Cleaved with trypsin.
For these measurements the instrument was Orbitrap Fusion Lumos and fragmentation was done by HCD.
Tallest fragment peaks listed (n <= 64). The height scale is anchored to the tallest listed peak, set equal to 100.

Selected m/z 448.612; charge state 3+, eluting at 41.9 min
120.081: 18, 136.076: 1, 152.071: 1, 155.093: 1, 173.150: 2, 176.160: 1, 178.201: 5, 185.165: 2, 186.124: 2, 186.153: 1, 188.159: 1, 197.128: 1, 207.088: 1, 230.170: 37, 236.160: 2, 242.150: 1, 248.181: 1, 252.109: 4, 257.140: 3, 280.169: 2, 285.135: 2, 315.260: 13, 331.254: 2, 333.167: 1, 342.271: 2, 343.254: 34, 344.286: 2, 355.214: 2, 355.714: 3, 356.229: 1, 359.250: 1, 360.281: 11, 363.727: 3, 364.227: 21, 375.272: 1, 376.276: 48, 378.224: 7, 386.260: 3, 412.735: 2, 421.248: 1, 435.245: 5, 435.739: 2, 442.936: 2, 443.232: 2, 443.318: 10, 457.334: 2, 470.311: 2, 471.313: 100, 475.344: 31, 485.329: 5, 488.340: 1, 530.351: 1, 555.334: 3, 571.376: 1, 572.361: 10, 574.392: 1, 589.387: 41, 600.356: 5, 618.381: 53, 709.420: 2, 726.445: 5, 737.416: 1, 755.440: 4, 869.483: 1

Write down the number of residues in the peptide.
7 residues in total.

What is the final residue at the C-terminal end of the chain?
Lysine, symbol K.

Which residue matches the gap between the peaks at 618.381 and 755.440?
A residue mass of 137.059, that of histidine (H), matches the observed gap of 137.059.

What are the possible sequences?
#1 [TMT6plex]-IQFHNVK[TMT6plex] (0.95)

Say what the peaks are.
Imm-F 120.081; cleaved tag 230.170; internal HN 252.109; internal FH-CO 257.140; internal FH 285.135; a1 315.260; b1 343.254; y4-NH3^2 355.214; y1-NH3 359.250; y4^2 363.727; y1 376.276; b4^2 378.224; b5^2 435.245; precursor-NH3^3 442.936; a2 443.318; y2-H2O 457.334; b2 471.313; y2 475.344; y3-H2O 571.376; y3-NH3 572.361; y3 589.387; b3 618.381; y4-NH3 709.420; y4 726.445; b4 755.440; b5 869.483

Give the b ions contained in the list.
b1, b2, b3, b4 and b5.